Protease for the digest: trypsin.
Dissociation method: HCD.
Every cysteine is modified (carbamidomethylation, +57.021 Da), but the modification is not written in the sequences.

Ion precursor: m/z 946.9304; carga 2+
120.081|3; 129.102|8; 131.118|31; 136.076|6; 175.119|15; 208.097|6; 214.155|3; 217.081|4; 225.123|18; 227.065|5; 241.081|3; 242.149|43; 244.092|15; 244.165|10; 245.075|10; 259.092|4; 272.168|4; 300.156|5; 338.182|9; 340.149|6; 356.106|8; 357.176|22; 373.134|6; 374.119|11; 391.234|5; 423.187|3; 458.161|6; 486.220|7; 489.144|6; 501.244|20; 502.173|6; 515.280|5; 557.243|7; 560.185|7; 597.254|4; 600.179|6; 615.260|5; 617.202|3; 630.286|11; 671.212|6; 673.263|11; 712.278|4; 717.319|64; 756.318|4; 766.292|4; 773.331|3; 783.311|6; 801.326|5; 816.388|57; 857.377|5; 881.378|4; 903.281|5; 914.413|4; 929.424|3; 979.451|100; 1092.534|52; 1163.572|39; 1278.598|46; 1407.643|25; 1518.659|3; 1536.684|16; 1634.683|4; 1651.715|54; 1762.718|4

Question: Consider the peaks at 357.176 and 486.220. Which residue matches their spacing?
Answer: The spacing of 129.044 matches glutamate (E), whose residue mass is 129.043.

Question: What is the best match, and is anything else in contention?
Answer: LQDEEDALYVSEYYR
Conf.: 99%
Competing matches: nothing close

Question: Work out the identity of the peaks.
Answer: 175.119 (y1), 338.182 (y2), 501.244 (y3), 630.286 (y4), 717.319 (y5), 816.388 (y6), 979.451 (y7), 1092.534 (y8), 1163.572 (y9), 1278.598 (y10), 1407.643 (y11), 1536.684 (y12), 1651.715 (y13), 242.149 (b2), 357.176 (b3), 486.220 (b4), 615.260 (b5), 801.326 (b7), 914.413 (b8), 1634.683 (y13-NH3), 881.378 (y14-H2O++), 225.123 (b2-NH3), 340.149 (b3-NH3), 597.254 (b5-H2O), 712.278 (b6-H2O), 783.311 (b7-H2O), 214.155 (a2), 773.331 (a7), 217.081 (internal SE), 227.065 (internal DE-H2O), 241.081 (internal EE-H2O), 244.092 (internal QD), 245.075 (internal DE), 259.092 (internal EE), 300.156 (internal DAL), 356.106 (internal DEE-H2O), 373.134 (internal QDE), 374.119 (internal DEE), 489.144 (internal DEED), 136.076 (imm Y)

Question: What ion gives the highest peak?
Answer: For m/z 979.451, the assignment is y7: the last 7 residues (YVSEYYR), charge 1+.

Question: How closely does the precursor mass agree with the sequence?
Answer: The mass error is -0.7 ppm, as the calculated m/z is 946.9311.

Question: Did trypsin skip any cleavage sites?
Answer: No, none.